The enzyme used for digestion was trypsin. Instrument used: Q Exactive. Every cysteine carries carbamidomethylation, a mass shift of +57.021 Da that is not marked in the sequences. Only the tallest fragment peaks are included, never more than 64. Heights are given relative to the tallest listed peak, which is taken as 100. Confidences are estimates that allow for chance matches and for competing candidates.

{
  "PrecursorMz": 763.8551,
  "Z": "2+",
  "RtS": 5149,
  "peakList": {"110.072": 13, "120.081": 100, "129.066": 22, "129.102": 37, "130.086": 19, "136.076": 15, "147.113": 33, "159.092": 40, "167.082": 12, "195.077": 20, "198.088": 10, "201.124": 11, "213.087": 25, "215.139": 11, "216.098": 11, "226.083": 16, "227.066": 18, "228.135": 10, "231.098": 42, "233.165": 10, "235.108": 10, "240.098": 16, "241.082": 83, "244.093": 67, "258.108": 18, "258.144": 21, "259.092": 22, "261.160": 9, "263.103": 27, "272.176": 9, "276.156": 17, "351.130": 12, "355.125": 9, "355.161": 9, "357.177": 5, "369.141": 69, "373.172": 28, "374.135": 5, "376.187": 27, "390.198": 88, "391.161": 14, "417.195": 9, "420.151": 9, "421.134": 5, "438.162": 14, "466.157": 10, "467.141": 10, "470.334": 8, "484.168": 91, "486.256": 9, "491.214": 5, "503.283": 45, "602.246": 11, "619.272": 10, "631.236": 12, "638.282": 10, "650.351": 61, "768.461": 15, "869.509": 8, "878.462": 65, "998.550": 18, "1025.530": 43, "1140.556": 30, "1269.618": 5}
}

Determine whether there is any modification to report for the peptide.
Nope.

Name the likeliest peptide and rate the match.
#1 EEQDFIDFLNEK, probability 99%

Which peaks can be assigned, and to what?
[(120.081, "F immonium"), (129.102, "y1-H2O"), (130.086, "y1-NH3"), (147.113, "y1"), (216.098, "internal QD-CO"), (228.135, "internal LN"), (231.098, "a2"), (233.165, "internal FI-CO"), (235.108, "internal DF-CO"), (240.098, "internal EQ-H2O"), (241.082, "b2-H2O"), (244.093, "internal QD"), (258.108, "internal EQ"), (258.144, "y2-H2O"), (259.092, "b2"), (261.160, "internal FI"), (263.103, "internal DF"), (276.156, "y2"), (357.177, "internal LNE"), (369.141, "b3-H2O"), (373.172, "y3-NH3"), (376.187, "internal DFI"), (390.198, "y3"), (391.161, "internal QDF"), (484.168, "b4-H2O"), (486.256, "y4-NH3"), (491.214, "internal DFID"), (503.283, "y4"), (631.236, "b5-H2O"), (650.351, "y5"), (878.462, "y7"), (1025.530, "y8"), (1140.556, "y9")]

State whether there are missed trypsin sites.
No missed cleavages.

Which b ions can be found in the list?
b2.